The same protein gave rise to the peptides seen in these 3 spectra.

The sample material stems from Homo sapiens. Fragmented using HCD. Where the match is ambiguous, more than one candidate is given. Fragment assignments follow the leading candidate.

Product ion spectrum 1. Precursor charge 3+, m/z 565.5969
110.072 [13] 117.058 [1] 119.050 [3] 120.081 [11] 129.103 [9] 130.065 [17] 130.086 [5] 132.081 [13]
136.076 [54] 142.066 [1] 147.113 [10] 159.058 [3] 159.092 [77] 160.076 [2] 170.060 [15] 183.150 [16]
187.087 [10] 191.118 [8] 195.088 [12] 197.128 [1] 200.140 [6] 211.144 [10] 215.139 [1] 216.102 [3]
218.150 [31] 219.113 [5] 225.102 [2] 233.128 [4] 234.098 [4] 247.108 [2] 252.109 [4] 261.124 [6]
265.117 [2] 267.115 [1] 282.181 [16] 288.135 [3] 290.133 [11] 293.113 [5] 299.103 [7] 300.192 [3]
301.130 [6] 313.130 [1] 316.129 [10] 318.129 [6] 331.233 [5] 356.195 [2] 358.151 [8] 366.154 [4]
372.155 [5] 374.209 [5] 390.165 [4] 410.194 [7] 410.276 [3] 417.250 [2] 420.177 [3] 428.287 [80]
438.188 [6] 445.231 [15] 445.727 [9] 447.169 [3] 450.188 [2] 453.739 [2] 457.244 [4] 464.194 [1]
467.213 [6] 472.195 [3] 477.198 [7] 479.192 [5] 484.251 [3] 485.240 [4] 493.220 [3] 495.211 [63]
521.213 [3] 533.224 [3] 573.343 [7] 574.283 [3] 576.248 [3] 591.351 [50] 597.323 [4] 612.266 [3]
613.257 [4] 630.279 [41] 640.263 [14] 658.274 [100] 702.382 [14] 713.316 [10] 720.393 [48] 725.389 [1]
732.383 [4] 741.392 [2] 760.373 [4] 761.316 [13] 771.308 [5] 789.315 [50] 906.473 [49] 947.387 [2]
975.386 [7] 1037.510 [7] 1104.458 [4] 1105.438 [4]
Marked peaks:
- 110.07: immonium H
- 129.10: y_1-H2O
- 130.09: y_1-NH3
- 136.08: immonium Y
- 147.11: y_1
- 159.09: immonium W
- 183.15: int. PI-CO
- 195.09: b_2
- 200.14: y_2-H2O
- 211.14: int. PI
- 218.15: y_2
- 233.13: int. YP-CO
- 234.10: b_3-H2O
- 252.11: b_3
- 261.12: int. YP
- 265.12: int. EY-CO
- 282.18: int. PIA
- 288.14: int. WE-CO
- 290.13: int. MW-CO
- 293.11: int. EY
- 301.13: int. GGW
- 316.13: int. WE
- 318.13: int. MW
- 331.23: y_3
- 358.15: int. GGWG
- 372.16: int. EYP-H2O
- 374.21: int. YPI
- 390.17: int. EYP
- 410.19: a_4
- 410.28: y_4-H2O
- 420.18: b_4-H2O
- 428.29: y_4
- 438.19: b_4
- 445.23: y_7-NH3^2
- 447.17: int. MWE
- 453.74: y_7^2
- 464.19: int. GWGY
- 467.21: a_5
- 477.20: b_5-H2O
- 479.19: b_8-H2O^2
- 495.21: b_5
- 576.25: int. WEYP
- 591.35: y_5
- 630.28: a_6
- 640.26: b_6-H2O
- 658.27: b_6
- 702.38: y_6-H2O
- 720.39: y_6
- 761.32: a_7
- 771.31: b_7-H2O
- 789.32: b_7
- 906.47: y_7
- 975.39: b_8
- 1037.51: y_8
Putative peptide: HGGWGYMWEYPIAK [confident, 99%]

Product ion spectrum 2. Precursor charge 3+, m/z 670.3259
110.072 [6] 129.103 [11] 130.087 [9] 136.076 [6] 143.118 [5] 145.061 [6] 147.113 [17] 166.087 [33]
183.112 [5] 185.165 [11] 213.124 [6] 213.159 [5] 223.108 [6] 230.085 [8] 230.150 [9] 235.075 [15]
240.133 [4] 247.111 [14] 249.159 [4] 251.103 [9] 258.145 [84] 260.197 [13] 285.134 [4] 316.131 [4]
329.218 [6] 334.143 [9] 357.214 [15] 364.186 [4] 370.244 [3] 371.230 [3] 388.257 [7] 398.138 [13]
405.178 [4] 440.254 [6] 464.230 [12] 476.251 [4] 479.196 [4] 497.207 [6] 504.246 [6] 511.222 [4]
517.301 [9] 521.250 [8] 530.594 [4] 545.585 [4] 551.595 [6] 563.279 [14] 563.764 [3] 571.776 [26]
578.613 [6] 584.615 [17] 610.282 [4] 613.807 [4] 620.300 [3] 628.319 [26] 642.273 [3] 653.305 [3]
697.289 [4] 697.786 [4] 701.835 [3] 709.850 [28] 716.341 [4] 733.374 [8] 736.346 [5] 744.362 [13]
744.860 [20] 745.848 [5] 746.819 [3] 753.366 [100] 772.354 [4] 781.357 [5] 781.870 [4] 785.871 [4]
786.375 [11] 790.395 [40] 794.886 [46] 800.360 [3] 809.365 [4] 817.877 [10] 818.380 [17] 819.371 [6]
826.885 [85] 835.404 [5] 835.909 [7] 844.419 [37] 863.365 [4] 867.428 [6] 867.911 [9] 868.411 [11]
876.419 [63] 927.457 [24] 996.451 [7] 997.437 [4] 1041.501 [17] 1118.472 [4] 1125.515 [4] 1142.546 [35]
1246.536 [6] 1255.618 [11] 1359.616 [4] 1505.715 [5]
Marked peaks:
- 110.07: immonium H
- 129.10: y_1-H2O
- 130.09: y_1-NH3
- 136.08: immonium Y
- 145.06: b_2
- 147.11: y_1
- 185.17: int. IV-CO
- 213.16: int. IV
- 223.11: int. SY-CO
- 230.15: a_3
- 235.08: int. M(ox)S
- 240.13: b_3-H2O
- 247.11: int. VM(ox)
- 251.10: int. SY
- 258.15: b_3
- 260.20: y_2
- 316.13: int. VM(ox)S-H2O
- 329.22: a_4
- 334.14: int. VM(ox)S
- 357.21: b_4
- 364.19: int. SYI
- 370.24: y_3-H2O
- 371.23: y_3-NH3
- 388.26: y_3
- 398.14: int. M(ox)SY
- 440.25: b_5-CH4SO
- 464.23: y_8^2
- 497.21: int. VM(ox)SY
- 504.25: b_5
- 511.22: int. M(ox)SYI
- 517.30: y_4
- 521.25: y_9^2
- 571.78: y_10^2
- 584.62: y_15^3
- 628.32: y_11^2
- 709.85: y_12^2
- 716.34: y_6-NH3
- 733.37: y_6
- 744.36: y_13-H2O^2
- 744.86: y_13-NH3^2
- 753.37: y_13^2
- 790.40: y_7
- 794.89: y_14-CH4SO^2
- 817.88: y_14-H2O^2
- 818.38: y_14-H2O^2 iso1
- 826.89: y_14^2
- 844.42: y_15-CH4SO^2
- 867.43: b_8
- 867.91: y_15-NH3^2
- 868.41: y_15-NH3^2 iso1
- 876.42: y_15^2
- 927.46: y_8
- 1041.50: y_9
- 1125.52: y_10-NH3
- 1142.55: y_10
- 1505.72: y_13
Putative peptide: SGIVM(ox)SYITNHGSEEQIK [confident, 99%]

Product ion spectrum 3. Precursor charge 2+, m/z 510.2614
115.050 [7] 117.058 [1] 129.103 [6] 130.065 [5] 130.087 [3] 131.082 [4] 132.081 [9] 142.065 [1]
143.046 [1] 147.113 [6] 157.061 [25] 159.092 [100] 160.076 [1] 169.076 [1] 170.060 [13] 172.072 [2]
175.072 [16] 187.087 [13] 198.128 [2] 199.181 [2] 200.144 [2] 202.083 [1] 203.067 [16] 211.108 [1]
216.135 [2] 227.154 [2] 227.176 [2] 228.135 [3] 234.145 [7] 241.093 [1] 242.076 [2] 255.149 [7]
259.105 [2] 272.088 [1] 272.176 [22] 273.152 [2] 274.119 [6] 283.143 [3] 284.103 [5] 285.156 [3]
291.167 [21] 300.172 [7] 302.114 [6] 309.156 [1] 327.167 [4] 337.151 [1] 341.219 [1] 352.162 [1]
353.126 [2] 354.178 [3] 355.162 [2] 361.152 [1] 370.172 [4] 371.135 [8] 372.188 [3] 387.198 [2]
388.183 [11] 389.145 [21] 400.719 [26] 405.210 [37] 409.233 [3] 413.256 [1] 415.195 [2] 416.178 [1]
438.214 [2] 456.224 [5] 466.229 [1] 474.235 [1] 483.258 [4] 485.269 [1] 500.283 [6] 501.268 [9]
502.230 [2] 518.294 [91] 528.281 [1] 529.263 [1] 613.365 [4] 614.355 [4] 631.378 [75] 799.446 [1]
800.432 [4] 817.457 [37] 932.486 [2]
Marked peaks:
- 129.10: y_1-H2O
- 130.09: y_1-NH3
- 147.11: y_1
- 159.09: immonium W
- 172.07: int. NG
- 175.07: a_2
- 199.18: int. IL-CO
- 203.07: b_2
- 216.14: y_2-H2O
- 227.18: int. IL
- 228.14: int. LN
- 234.15: y_2
- 241.09: int. NGS-H2O
- 259.11: int. NGS
- 272.18: int. WI-CO
- 274.12: int. DW-CO
- 285.16: int. LNG
- 291.17: y_3
- 300.17: int. WI
- 302.11: int. DW
- 341.22: int. ILN
- 361.15: a_3
- 371.14: b_3-H2O
- 372.19: int. LNGS
- 387.20: y_4-H2O
- 388.18: y_4-NH3
- 389.15: b_3
- 400.72: y_7-NH3^2
- 405.21: y_4
- 409.23: y_7^2
- 413.26: int. WIL
- 415.20: int. DWI
- 474.24: a_4
- 500.28: y_5-H2O
- 501.27: y_5-NH3
- 502.23: b_4
- 518.29: y_5
- 528.28: int. DWIL
- 613.37: y_6-H2O
- 614.36: y_6-NH3
- 631.38: y_6
- 799.45: y_7-H2O
- 800.43: y_7-NH3
- 817.46: y_7
- 932.49: y_8
Putative peptide: SDWILNGSK [confident, 99%]

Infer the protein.
Long-chain specific acyl-CoA dehydrogenase, mitochondrial (ACADL, P28330).

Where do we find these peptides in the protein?
SGIVMSYITNHGSEEQIK (138-155), SDWILNGSK (193-201), HGGWGYMWEYPIAK (387-400).

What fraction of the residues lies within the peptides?
covered=41; length=430 residues; coverage=10%